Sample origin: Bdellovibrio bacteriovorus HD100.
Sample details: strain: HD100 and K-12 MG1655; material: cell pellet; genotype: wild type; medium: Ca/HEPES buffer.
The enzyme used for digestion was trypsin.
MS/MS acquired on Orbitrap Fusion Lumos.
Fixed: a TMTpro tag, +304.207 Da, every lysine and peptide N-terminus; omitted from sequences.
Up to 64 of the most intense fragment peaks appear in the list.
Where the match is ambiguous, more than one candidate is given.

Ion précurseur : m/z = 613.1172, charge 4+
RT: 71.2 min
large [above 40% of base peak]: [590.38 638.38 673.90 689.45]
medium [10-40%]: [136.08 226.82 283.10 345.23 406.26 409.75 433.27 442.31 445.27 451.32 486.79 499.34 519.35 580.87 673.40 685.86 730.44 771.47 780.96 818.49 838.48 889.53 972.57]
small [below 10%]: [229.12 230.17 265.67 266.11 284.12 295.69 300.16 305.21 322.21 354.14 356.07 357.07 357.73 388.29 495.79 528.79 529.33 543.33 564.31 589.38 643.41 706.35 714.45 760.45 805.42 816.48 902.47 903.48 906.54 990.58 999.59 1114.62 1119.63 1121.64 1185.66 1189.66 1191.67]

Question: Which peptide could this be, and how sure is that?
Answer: TIAVEATLADYNKK
Match confidence: near certain

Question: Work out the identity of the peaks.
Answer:
* 136.08 = imm(Y)
* 229.12 = int. VE
* 300.16 = int. AVE
* 305.21 = cleaved tag
* 406.26 = b1
* 442.31 = y2++
* 451.32 = y1
* 499.34 = y3++
* 519.35 = b2
* 580.87 = y4++
* 590.38 = b3
* 638.38 = y5++
* 673.90 = y6++
* 689.45 = b4
* 730.44 = y7++
* 780.96 = y8++
* 816.48 = y9++
* 818.49 = b5
* 889.53 = b6
* 972.57 = b7-H2O
* 990.58 = b7